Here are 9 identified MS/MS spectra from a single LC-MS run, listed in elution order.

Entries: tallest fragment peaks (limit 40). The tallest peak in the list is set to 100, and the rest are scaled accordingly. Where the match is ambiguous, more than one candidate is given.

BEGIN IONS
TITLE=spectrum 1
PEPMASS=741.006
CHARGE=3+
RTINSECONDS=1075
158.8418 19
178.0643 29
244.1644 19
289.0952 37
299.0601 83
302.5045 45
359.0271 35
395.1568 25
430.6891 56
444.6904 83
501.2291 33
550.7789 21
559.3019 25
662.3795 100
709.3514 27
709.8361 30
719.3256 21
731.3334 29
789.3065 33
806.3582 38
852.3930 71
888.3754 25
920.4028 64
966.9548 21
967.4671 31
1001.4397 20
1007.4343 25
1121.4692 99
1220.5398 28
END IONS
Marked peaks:
y6	719.3256
y7	806.3582
y8	920.4028
y9	1007.4343
y10	1121.4692
y11	1220.5398
y17 2+	966.9548
b2	289.0952
b6	789.3065
b6 2+	395.1568
b7	888.3754
b7 2+	444.6904
b8 2+	501.2291
Candidate sequences: {"C[Carbamidomethyl]QPHEHVLVNSNSNETAER": "very strong"}
Calculated mass: 2219.9978 Da

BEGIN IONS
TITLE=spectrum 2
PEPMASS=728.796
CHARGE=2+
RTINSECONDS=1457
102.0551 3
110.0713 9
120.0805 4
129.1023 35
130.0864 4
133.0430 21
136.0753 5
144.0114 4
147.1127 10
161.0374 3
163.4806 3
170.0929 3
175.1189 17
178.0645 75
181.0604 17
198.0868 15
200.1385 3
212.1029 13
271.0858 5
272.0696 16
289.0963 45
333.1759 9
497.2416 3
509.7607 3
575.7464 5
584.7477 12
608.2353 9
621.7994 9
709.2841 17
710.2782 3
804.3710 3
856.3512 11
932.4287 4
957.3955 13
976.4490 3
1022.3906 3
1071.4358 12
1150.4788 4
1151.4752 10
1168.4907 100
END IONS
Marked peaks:
y1	147.1127
y3	333.1759
y5	608.2353
y6	709.2841
y7	856.3512
y8	957.3955
y9	1071.4358
y10	1168.4907
y10 2+	584.7477
b2	289.0963
y1-H2O	129.1023
y1-NH3	130.0864
y10-H2O	1150.4788
y10-NH3	1151.4752
y10-H2O 2+	575.7464
b2-H2O	271.0858
b2-NH3	272.0696
a1	133.0430
int. PN	212.1029
Imm-E	102.0551
Imm-F	120.0805
Candidate sequences: {"C[Carbamidomethyl]QPNTFTC[Carbamidomethyl]DGEK": "very strong"}
Calculated mass: 1455.5759 Da

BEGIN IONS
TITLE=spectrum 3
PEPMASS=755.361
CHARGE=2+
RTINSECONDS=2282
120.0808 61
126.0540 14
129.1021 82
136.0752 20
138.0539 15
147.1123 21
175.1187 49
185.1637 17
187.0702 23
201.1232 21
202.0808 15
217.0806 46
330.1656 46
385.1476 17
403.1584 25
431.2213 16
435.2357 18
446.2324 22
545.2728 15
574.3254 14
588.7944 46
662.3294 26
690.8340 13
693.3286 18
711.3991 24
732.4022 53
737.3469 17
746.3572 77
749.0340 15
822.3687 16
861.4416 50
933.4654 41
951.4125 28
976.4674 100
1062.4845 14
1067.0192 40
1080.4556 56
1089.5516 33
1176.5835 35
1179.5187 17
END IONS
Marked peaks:
y1	175.1187
y4	446.2324
y5	574.3254
y7	732.4022
y8	861.4416
y8 2+	431.2213
y9	976.4674
y10	1089.5516
y10 2+	545.2728
y11	1176.5835
y11 2+	588.7944
y12 2+	662.3294
y13 2+	690.8340
b2	187.0702
b4-H2O	403.1584
p-H2O 2+	746.3572
int. SL	201.1232
Imm-F	120.0808
Candidate sequences: {"EGFSLDEGTKAAER": "very strong"}
Calculated mass: 1508.7107 Da

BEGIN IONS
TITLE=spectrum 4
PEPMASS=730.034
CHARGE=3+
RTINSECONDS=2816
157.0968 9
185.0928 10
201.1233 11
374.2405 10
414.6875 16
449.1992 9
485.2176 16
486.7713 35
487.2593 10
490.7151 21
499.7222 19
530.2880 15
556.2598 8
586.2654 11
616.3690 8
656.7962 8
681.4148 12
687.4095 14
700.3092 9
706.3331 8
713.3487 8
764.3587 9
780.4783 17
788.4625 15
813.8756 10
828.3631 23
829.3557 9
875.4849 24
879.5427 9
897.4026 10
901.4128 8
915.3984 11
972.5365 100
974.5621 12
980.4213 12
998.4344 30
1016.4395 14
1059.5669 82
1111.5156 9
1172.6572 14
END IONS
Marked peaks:
y3	374.2405
y5	616.3690
y6	687.4095
y8	875.4849
y9	972.5365
y9 2+	486.7713
y10	1059.5669
y10 2+	530.2880
y11	1172.6572
b4	485.2176
b5	586.2654
b7	700.3092
b8	828.3631
b8 2+	414.6875
b9	915.3984
b10	1016.4395
b9-H2O 2+	449.1992
b10-H2O	998.4344
b10-H2O 2+	499.7222
b11-H2O	1111.5156
b11-H2O 2+	556.2598
int. SP-CO	157.0968
int. SP	185.0928
int. IS	201.1233
Candidate sequences: {"SM[Oxidation]HITGGQSTISPSTAELNLK": "very strong"}
Calculated mass: 2187.0841 Da

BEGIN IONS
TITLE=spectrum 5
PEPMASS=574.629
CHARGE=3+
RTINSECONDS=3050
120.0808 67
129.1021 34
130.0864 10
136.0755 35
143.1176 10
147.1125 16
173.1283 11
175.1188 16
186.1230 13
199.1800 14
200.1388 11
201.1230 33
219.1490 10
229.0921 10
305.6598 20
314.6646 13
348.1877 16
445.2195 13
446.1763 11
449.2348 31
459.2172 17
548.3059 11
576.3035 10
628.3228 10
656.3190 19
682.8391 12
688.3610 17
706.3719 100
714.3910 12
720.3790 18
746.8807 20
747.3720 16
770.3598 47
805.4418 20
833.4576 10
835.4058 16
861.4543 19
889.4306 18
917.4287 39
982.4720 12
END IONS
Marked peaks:
y1	147.1125
y4	348.1877
y5	449.2348
y6	548.3059
y8	706.3719
y9	805.4418
b3	446.1763
b5	656.3190
b6	770.3598
b7	917.4287
b7 2+	459.2172
y1-H2O	129.1021
y1-NH3	130.0864
y2-H2O	186.1230
y8-H2O	688.3610
a5	628.3228
a7	889.4306
int. TV-CO	173.1283
int. TV	201.1230
Imm-F	120.0808
Candidate sequences: {"ERC[Carbamidomethyl]PINFVGTVTGSGK": "very strong"}
Calculated mass: 1720.8567 Da

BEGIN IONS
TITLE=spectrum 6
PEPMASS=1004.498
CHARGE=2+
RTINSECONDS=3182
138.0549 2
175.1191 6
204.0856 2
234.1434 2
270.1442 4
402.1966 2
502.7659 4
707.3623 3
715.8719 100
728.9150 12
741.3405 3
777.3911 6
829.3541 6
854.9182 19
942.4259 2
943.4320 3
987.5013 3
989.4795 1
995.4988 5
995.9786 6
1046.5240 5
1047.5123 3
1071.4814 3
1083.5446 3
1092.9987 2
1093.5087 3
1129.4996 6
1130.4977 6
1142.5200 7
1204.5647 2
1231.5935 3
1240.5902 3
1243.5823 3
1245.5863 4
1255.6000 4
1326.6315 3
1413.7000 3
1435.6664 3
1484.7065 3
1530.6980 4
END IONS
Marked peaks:
y1	175.1191
y7	777.3911
y9 2+	502.7659
y13 2+	715.8719
y15 2+	854.9182
b11	1231.5935
y9-NH3	987.5013
y13-NH3	1413.7000
y13-NH3 2+	707.3623
p-NH3 2+	995.9786
Candidate sequences: {"IADYDPLSEARPSPYSAR": "strong"}
Calculated mass: 2006.9698 Da

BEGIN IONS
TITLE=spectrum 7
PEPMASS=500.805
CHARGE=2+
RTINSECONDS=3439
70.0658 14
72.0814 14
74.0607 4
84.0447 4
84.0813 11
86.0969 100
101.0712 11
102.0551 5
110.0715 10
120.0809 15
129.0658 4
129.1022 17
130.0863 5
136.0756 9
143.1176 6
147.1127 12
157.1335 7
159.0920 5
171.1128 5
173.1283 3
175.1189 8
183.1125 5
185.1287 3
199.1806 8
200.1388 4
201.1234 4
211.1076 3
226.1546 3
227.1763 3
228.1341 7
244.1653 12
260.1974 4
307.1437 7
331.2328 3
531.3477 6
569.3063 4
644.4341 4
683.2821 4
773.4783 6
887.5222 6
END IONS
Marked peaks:
y1	147.1127
y2	260.1974
y3	331.2328
y5	531.3477
y6	644.4341
y7	773.4783
y8	887.5222
b2	228.1341
y1-H2O	129.1022
y1-NH3	130.0863
b2-NH3	211.1076
a2	200.1388
int. LA-CO	157.1335
int. LS-CO	173.1283
int. LS-H2O	183.1125
int. LA	185.1287
int. LS	201.1234
Imm-E-H2O	84.0447
Imm-K-NH3	84.0813
Imm-L/I	86.0969
Imm-E	102.0551
Candidate sequences: {"INELSLAIK": "very strong"}
Calculated mass: 999.5964 Da

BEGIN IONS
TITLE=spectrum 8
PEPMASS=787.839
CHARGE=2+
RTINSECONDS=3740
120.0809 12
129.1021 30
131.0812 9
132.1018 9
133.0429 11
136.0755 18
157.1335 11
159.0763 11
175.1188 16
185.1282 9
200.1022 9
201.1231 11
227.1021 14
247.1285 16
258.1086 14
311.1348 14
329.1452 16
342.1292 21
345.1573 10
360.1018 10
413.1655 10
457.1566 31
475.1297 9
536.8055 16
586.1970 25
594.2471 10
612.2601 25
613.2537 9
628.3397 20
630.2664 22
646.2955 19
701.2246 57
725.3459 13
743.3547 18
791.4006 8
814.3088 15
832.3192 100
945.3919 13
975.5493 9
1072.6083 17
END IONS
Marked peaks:
y1	132.1018
y2	247.1285
y7	832.3192
b3	329.1452
b6	630.2664
b7	743.3547
y7-H2O	814.3088
b3-H2O	311.1348
b6-H2O	612.2601
b7-H2O	725.3459
int. PED	342.1292
int. EDD	360.1018
int. PEDD	457.1566
int. DDED	475.1297
int. PEDDE	586.1970
int. PEDDED	701.2246
Candidate sequences: {"EAQETALPEDDEDL": "strong"}
Calculated mass: 1573.6631 Da

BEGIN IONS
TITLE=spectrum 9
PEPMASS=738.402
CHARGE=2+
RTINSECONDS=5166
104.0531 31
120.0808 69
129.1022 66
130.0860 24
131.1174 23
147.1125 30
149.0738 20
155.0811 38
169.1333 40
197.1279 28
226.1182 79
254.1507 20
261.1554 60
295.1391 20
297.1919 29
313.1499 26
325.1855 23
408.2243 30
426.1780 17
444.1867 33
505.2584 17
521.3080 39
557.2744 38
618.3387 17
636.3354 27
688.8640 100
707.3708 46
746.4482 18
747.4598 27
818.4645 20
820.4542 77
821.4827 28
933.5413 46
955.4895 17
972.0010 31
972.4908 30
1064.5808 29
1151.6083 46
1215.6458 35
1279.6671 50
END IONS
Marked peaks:
y1	147.1125
y2	261.1554
y3	408.2243
y4	521.3080
y5	636.3354
y6	707.3708
y7	820.4542
y8	933.5413
y9	1064.5808
y10	1151.6083
y12	1279.6671
y13 2+	688.8640
b2	197.1279
b3	254.1507
b4	325.1855
b10	955.4895
b12	1215.6458
y1-H2O	129.1022
y1-NH3	130.0860
a2	169.1333
a4	297.1919
int. PG	155.0811
int. PGA	226.1182
int. PGAS	313.1499
int. PGASM	444.1867
int. PGASMI	557.2744
Imm-M	104.0531
Imm-F	120.0808
Candidate sequences: {"VPGASMILADLFNK": "very strong"}
Calculated mass: 1474.7854 Da

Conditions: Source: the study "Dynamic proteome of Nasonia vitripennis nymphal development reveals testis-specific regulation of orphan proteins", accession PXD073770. The sample under study is from Nasonia vitripennis. Peptides were generated by digestion with trypsin. Spectra from Q Exactive HF.